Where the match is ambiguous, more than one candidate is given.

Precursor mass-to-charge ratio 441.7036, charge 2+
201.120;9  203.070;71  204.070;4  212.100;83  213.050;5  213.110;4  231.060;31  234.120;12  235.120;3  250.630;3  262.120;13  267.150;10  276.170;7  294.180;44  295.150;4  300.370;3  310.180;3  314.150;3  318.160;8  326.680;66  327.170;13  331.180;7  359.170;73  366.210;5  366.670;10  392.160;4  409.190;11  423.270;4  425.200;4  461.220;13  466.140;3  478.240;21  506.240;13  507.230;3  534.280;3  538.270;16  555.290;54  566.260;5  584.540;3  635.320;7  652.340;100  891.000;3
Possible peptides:
1) DDPNFFK	0.85
Molecular formula: C41H55N9O13
Theoretical neutral mass: 881.3919 Da
Mass error: +0.8 ppm
Intensity explained: 56%
Backbone bonds with an ion: 3 of 6
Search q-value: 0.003
From protein: Glutamate dehydrogenase 1, mitochondrial (Glud1, P10860)
Measured neutral mass: 881.393 Da
Residues the ladder does not order: N4-F5, F6-K7
Peaks accounted for:
201.120;9[none]  203.070;71[none]  204.070;4[none]  212.100;83[internal PN]  213.050;5[b2-H2O+]  213.110;4[none]  231.060;31[b2+]  234.120;12[none]  235.120;3[none]  250.630;3[none]  262.120;13[none]  267.150;10[none]  276.170;7[y2-H2O+]  294.180;44[y2+]  295.150;4[none]  300.370;3[none]  310.180;3[none]  314.150;3[none]  318.160;8[y5-NH3++]  326.680;66[none]  327.170;13[none]  331.180;7[none]  359.170;73[internal PNF]  366.210;5[none]  366.670;10[none]  392.160;4[none]  409.190;11[none]  423.270;4[none]  425.200;4[none]  461.220;13[none]  466.140;3[none]  478.240;21[none]  506.240;13[internal PNFF]  507.230;3[none]  534.280;3[none]  538.270;16[none]  555.290;54[y4+]  566.260;5[none]  584.540;3[none]  635.320;7[y5-NH3+]  652.340;100[y5+]  891.000;3[none]

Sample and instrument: The sample derives from Rattus norvegicus. The peptides come from proteins digested with trypsin. Recorded on Q Exactive HF-X.